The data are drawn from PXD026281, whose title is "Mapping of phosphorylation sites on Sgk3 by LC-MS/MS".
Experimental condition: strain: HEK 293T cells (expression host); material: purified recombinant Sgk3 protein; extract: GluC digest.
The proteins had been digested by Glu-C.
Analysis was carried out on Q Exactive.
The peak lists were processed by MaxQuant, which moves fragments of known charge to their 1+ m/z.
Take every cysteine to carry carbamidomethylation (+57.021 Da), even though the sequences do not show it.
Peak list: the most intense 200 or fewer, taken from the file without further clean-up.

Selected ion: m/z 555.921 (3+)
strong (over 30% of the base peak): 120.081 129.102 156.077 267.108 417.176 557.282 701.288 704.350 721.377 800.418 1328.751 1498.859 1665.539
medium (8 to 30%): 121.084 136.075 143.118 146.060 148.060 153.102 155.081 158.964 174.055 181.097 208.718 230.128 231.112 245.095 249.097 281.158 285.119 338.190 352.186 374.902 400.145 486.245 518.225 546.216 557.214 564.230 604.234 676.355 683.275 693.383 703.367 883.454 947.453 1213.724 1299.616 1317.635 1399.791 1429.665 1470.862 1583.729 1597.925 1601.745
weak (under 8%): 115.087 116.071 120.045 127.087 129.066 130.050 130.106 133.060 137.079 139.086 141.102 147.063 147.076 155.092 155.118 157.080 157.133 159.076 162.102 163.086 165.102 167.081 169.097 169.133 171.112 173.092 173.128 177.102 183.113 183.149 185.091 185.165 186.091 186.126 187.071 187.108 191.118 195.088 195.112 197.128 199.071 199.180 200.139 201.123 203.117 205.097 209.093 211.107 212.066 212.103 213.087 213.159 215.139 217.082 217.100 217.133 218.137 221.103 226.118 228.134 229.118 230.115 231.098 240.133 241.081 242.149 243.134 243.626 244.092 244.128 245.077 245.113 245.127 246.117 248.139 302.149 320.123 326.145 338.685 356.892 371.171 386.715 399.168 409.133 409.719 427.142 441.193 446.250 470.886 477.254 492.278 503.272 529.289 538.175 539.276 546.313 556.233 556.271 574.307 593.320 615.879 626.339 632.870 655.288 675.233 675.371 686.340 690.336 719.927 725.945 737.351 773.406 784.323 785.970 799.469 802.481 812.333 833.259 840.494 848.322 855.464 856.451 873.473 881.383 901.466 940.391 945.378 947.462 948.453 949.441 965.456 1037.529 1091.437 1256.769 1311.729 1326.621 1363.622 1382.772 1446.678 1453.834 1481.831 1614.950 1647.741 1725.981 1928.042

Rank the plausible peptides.
#1 QFARAFPM(ox)PGFDEH: 99%

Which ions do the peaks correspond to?
704.350 b6-NH3+ | 701.288 y6+ | 120.081 imm. F | 156.077 y1+ | 721.377 b6+ | 417.176 int. PGFD | 800.418 b7-H2O+ | 267.108 y2-H2O+ | 546.216 int. PGFDE | 947.453 b8-H2O+ | 693.383 a6+ | 285.119 y2+ | 352.186 b6-H2O++ | 604.234 y5+ | 245.095 int. PM(ox) | 486.245 b4-NH3+ | 155.081 int. PG | 400.145 y3+ | 1317.635 b12-CH4SO+ | 703.367 b6-H2O+ | 121.084 imm. F M+1 | 683.275 y6-H2O+ | 248.139 a2+ | 302.149 int. PGF | 217.133 int. FP-CO | 1326.621 y12-CH4SO+ | 1446.678 b13-CH4SO+ | 574.307 b5+ | 177.102 int. GF-CO | 409.719 b7++ | 320.123 int. GFD | 245.077 int. DE | 948.453 b8-H2O+ M+1 | 243.626 b4-NH3++ | 945.378 y8+ | 157.080 y1+ M+1 | 1363.622 b12-H2O+ | 546.313 a5+ | 901.466 b8-CH4SO+ | 446.250 int. FARA | 243.134 b4-H2O++ | 205.097 int. GF | 399.168 int. PM(ox)PG | 217.100 int. PM(ox)-CO | 503.272 b4+ | 127.087 int. PG-CO | 881.383 y8-CH4SO+ | 784.323 y7-CH4SO+ | 217.082 int. DE-CO | 245.127 int. FP | 848.322 y7+ | 965.456 b8+ | 218.137 int. FP-CO M+1

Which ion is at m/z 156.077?
m/z 156.077 represents y1+, namely the last residue (H), charge 1+.